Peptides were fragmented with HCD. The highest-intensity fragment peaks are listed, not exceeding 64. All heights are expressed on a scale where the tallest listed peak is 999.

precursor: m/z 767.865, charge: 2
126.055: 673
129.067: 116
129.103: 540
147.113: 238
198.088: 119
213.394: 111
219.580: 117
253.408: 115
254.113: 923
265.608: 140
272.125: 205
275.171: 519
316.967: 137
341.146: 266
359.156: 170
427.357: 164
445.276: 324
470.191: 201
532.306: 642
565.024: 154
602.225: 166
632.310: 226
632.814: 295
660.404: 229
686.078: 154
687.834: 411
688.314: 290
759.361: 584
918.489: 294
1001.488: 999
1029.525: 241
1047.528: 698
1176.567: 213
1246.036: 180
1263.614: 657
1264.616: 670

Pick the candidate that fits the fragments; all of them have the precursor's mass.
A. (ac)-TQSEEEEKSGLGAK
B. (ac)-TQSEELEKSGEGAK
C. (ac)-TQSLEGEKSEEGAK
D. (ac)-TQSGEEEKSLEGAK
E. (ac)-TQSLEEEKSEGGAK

A, namely (ac)-TQSEEEEKSGLGAK. For the b and y ions, the match counts are 12 for A, 9 for B, 7 for C, 7 for D and 7 for E.

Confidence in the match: secure
Marked peaks:
m/z 129.067: int(GA)
m/z 129.103: y1-H2O+
m/z 147.113: y1+
m/z 254.113: b2-H2O+
m/z 272.125: b2+
m/z 275.171: y3+
m/z 341.146: b3-H2O+
m/z 359.156: b3+
m/z 445.276: y5+
m/z 470.191: b4-H2O+
m/z 532.306: y6+
m/z 632.310: y12++
m/z 632.814: y12++ iso1
m/z 660.404: y7+
m/z 687.834: y13-NH3++
m/z 759.361: prec-NH3++
m/z 918.489: y9+
m/z 1029.525: y10-H2O+
m/z 1047.528: y10+
m/z 1176.567: y11+
m/z 1263.614: y12+
m/z 1264.616: y12+ iso1